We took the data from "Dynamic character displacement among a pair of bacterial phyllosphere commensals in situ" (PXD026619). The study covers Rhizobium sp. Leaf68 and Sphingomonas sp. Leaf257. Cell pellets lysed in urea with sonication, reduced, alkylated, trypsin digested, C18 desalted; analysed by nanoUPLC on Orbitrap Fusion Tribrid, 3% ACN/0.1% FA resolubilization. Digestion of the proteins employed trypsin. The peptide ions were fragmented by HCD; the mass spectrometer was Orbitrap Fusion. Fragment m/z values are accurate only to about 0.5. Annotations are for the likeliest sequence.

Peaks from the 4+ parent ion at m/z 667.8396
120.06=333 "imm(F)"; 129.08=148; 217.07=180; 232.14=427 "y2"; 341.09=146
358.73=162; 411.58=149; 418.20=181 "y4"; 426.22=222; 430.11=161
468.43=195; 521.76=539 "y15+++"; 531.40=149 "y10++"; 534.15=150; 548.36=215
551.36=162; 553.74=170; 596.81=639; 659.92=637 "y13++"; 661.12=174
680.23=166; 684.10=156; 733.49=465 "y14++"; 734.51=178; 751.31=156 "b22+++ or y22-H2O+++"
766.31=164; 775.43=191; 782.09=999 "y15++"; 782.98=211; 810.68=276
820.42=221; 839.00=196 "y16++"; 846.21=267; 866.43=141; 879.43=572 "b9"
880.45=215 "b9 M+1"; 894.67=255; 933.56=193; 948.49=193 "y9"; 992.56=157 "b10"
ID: IGNDHLSAAINPFGAELSSLKDADGR, 90%
Mods: none
Precursor mass error: +1.5 ppm
Bond coverage: 9 of 25
Precursor neutral mass: 2667.329 Da
Residues the ladder does not order: I1-A9, G14-E16, S18-D22, A23-D24, G25-R26